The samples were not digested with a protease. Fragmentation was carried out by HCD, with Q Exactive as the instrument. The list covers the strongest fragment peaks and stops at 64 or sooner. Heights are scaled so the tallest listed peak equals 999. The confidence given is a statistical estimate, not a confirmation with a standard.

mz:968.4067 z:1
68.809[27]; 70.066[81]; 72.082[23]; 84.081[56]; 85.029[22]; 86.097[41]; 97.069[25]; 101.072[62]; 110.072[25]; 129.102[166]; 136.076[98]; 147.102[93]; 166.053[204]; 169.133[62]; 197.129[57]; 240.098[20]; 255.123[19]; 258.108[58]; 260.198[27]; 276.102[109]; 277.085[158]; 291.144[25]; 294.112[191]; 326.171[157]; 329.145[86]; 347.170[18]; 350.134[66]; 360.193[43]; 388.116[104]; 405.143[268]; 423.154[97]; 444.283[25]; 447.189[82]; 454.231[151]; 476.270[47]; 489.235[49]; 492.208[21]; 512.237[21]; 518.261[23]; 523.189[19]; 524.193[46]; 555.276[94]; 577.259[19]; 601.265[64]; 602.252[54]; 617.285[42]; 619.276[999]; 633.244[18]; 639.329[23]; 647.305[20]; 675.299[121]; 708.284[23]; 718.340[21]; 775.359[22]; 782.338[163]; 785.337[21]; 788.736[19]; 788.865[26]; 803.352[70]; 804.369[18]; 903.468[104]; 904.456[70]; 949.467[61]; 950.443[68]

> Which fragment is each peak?
| m/z | ion |
|---|---|
| 166.053 | y1+ +M(ox) |
| 294.112 | y2+ +Q |
| 423.154 | y3+ +E |
| 619.276 | y5+ +PV |
| 782.338 | y6+ +Y |
| 350.134 | b3+ +GEY |
| 447.189 | b4+ +P |
| 675.299 | b6+ +VE |
| 803.352 | b7+ +Q |
| 276.102 | y2-H2O+ |
| 405.143 | y3-H2O+ |
| 555.276 | y5-CH4SO+ |
| 601.265 | y5-H2O+ |
| 602.252 | y5-NH3+ |
| 718.340 | y6-CH4SO+ |
| 647.305 | a6+ |
| 775.359 | a7+ |
| 169.133 | int. PV-CO |
| 197.129 | int. PV |
| 240.098 | int. EQ-H2O |
| 258.108 | int. EQ |
| 326.171 | int. PVE |
| 360.193 | int. YPV |
| 454.231 | int. PVEQ |
| 489.235 | int. EYPV |
| 70.066 | Imm-P |
| 72.082 | Imm-V |
| 101.072 | Imm-Q |
| 136.076 | Imm-Y |

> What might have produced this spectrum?
GEYPVEQM(ox) [almost certain, 99%]

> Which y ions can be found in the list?
y1, y2, y3, y5 and y6.

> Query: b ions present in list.
b3, b4, b6 and b7.

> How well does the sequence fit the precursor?
We calculate m/z 968.4030, so the error is +3.8 ppm.